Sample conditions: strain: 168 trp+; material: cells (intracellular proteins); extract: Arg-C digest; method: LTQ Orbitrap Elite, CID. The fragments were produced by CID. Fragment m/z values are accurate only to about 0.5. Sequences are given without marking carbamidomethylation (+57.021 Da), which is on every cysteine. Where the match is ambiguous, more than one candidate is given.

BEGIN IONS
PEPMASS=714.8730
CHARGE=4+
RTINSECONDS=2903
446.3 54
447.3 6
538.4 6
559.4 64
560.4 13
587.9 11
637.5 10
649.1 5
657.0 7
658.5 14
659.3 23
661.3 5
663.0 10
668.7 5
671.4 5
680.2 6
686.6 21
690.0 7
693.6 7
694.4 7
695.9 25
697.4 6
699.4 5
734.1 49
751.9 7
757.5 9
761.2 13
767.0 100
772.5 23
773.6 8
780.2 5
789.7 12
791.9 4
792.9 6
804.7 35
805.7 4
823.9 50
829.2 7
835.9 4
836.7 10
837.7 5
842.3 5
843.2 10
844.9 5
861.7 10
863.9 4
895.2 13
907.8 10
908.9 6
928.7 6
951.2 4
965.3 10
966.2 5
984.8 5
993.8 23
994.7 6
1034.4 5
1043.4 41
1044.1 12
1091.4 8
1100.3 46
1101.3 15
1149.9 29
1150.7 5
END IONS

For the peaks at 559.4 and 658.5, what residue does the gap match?
For a gap of 99.1, the match is valine (V), with residue mass 99.1.

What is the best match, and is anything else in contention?
MNQKHSSDFVVIKAVEDGVNVIGLTR
Probability: 99%

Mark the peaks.
y4 446.3; y5 559.4; y6 658.5; y7 772.5; y9 928.7; b10^2 587.9; b11^2 637.5; b15^2 843.2; b16^2 907.8; b18^2 993.8; b19^3 695.9; b20^2 1100.3; b21^2 1149.9; b21^3 767.0; b22^3 804.7; y13-H2O^2 or b18^3 663.0; b20^3 or y21-H2O^3 734.1; y18^2 or b17^2 965.3; b19^2 or y10 1043.4; y4 iso1 447.3; y5 iso1 560.4; y7 iso1 773.6